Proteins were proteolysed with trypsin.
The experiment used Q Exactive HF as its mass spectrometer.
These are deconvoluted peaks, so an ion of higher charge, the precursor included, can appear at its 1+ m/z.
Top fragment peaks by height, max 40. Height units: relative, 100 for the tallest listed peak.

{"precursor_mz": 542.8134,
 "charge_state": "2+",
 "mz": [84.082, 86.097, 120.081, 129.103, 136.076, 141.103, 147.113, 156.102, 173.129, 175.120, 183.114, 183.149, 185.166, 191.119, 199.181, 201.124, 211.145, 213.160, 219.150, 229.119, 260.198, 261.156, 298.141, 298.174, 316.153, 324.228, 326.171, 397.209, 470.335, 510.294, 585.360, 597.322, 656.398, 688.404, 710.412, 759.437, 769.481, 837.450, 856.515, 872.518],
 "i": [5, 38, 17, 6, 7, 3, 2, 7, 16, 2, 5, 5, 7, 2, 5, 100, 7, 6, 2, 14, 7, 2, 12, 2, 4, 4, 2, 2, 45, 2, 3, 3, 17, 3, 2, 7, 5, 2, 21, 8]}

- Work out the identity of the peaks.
  84.082 is imm(K-NH3) | 86.097 is imm(L/I) | 129.103 is y1-H2O | 147.113 is y1 | 183.149 is internal-PL-CO | 201.124 is a2 | 211.145 is internal-PL | 229.119 is b2 | 260.198 is y2 | 298.141 is b3-H2O | 316.153 is b3 | 324.228 is internal-PLL | 326.171 is internal-DPL | 397.209 is internal-LADP | 470.335 is y4 | 585.360 is y5 | 656.398 is y6 | 769.481 is y7 | 856.515 is y8

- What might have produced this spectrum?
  {"DISLADPLLK": "confident, 99%"}

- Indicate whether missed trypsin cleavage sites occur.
  None were missed.

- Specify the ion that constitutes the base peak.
  Assignment for m/z 201.124: a2, i.e. the first 2 residues (DI), charge 1+, minus CO.

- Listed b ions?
  b2 and b3.

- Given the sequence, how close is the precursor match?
  Calculated m/z: 542.8161; error: -4.9 ppm.